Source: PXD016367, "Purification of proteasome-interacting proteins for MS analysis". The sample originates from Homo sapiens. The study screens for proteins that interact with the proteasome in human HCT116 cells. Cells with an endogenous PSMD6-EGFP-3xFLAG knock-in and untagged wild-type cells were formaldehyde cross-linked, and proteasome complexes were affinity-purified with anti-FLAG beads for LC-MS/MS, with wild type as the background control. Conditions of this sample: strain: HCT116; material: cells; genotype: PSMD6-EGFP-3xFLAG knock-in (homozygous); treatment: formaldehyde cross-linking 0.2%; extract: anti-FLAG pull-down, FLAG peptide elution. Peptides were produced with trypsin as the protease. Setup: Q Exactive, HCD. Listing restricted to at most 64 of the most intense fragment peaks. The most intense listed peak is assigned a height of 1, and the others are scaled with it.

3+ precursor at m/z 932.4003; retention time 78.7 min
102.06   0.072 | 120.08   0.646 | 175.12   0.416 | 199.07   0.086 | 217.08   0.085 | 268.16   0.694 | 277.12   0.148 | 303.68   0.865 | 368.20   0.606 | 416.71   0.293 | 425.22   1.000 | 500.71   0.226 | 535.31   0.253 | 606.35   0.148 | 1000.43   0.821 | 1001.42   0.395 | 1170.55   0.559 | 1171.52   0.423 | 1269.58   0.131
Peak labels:
mz,ion
102.06,a1
120.08,imm(F)
175.12,y1
199.07,b2-H2O
217.08,b2
268.16,y4²⁺
277.12,internal FE
303.68,y5²⁺
368.20,y6²⁺
416.71,y7-NH3²⁺
425.22,y7²⁺
500.71,y8²⁺
535.31,y4
606.35,y5
1000.43,y8
Candidate: ESFEGQM(ox)TEDNIEVGIC(triox)NEAGFRR
Certainty: toss-up, 40%
Alternative assignments: none of these, toss-up, 60%